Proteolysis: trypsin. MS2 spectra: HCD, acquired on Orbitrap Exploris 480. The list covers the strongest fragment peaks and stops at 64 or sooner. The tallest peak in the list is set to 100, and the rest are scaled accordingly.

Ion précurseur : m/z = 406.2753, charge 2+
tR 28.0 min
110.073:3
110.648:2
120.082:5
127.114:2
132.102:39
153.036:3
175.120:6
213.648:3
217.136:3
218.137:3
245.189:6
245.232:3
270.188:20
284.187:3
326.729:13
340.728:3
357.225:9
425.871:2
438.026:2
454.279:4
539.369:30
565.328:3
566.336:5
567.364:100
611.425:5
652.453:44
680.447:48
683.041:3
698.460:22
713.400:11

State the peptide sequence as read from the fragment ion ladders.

The precursor appears at m/z 406.2753 with charge 2+; its neutral mass is 810.536 Da.

y ladder from the C-terminus, baseline water + proton = 19.018:
y1 132.102: +113.084 = L/I
y2 245.189: +113.087 = L/I
y ion 611.425: +366.236 = a gap, left open
y ion 698.460: +87.035 = S
From the last y ion up to MH+: 113.08 = L/I

b series (read from the N-terminus; start 1.007, a proton):
b ion 357.225: +356.218 = a gap, left open
b ion 454.279: +97.054 = P
b ion 567.364: +113.085 = L/I
b ion 680.447: +113.083 = L/I
Gap between the last b ion and the whole peptide (MH+, less water): 113.09 = L/I

b 357.225 plus y 611.425 differs from the neutral mass plus two protons by 156.10 = R

The spectrum is assigned to LSRPLIL, calculated mass 810.533 Da. The steps do not tell L from I, so the letters chosen there are not shown by the ladders.

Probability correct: 0.99
Peak annotations: y1+ at 132.102; y2+ at 245.189; b5++ at 284.187; b6++ at 340.728; b3+ at 357.225; b4+ at 454.279; a5+ at 539.369; b5+ at 567.364; y5+ at 611.425; a6+ at 652.453; b6+ at 680.447; y6+ at 698.460